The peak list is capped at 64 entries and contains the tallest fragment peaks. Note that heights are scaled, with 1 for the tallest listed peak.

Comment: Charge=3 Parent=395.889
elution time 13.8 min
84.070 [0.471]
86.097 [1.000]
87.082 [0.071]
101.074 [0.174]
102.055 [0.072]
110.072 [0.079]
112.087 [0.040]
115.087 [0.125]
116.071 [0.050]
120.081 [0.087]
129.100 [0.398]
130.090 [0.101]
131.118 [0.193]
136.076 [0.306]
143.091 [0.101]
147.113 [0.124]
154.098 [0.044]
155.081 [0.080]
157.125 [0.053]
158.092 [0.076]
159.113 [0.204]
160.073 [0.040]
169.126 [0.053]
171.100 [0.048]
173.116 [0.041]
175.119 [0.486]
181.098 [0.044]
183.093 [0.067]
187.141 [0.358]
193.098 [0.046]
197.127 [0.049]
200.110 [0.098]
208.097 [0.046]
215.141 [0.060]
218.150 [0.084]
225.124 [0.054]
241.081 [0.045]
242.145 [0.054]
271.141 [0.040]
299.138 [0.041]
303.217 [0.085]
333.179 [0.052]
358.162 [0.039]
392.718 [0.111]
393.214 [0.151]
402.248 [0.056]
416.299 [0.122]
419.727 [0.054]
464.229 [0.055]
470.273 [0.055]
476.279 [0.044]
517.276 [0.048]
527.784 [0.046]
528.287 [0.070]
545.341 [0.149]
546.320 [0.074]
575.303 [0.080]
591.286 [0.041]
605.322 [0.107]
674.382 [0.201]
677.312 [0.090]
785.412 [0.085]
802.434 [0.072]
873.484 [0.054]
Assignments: y1+ at 175.12, y2+ at 303.22, y3+ at 416.30, y4+ at 545.34, y5+ at 674.38, y6+ at 802.43, y7+ at 873.48, b2+ at 242.15, y1-NH3+ at 158.09, y6-NH3+ at 785.41, y6-H2O++ at 392.72, y6-NH3++ at 393.21, y9-H2O++ at 527.78, y9-NH3++ at 528.29, b2-NH3+ at 225.12, internal-QAA at 271.14, imm. L/I at 86.10, imm. E at 102.06, imm. R-NH3 at 112.09
Best hit: LQAAQEELKR
Match confidence: high, 99%
Mods: none | Explained intensity: 39% | From protein: Rootletin (Crocc, Q8CJ40) | Position in protein: 630-639 | Species: Mus musculus | Measured neutral mass: 1184.645 Da

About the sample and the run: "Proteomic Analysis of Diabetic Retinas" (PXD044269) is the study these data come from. Taxonomy: Mus musculus. The sample: strain: C57BL/6J; material: retina; extract: global proteome (no glycan enrichment). Protein digestion was performed with trypsin. Recorded on LTQ Orbitrap Velos.